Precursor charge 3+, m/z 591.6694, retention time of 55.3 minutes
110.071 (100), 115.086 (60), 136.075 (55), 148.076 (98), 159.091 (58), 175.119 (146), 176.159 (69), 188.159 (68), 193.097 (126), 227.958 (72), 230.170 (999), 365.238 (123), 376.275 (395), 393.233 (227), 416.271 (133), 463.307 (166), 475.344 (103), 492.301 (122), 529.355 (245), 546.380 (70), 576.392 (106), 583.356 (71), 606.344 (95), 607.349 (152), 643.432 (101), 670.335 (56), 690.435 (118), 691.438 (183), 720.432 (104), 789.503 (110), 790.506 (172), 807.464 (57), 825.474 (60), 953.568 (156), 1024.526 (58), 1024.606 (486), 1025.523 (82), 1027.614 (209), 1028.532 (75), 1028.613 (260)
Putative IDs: {"[TMT6plex]-SVIPC[Carbamidomethyl]QDTPAVK[TMT6plex]": "99%"}
Mass error: -2.5 ppm
Share of listed intensity explained: 33%
Bond coverage: 6 of 11
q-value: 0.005
Neutral mass: 1771.986 Da
Order taken from the database: S1-V2, P4-T8
Peak identities: 230.170 = cleaved tag, 376.275 = y1, 416.271 = b2, 475.344 = y2, 529.355 = b3, 546.380 = y3, 643.432 = y4

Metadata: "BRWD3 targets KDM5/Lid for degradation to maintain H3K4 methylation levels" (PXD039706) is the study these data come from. Sampled organism(s): Drosophila melanogaster. Recorded for this sample: material: embryos; time: 18-24 h after egg laying; extract: anti-HA immunoprecipitation; mixed conditions: BRWD3-HA IP and Oregon-R control IP, 3 replicates each. Proteins were proteolysed with trypsin. Run on Orbitrap Fusion, fragmented with HCD.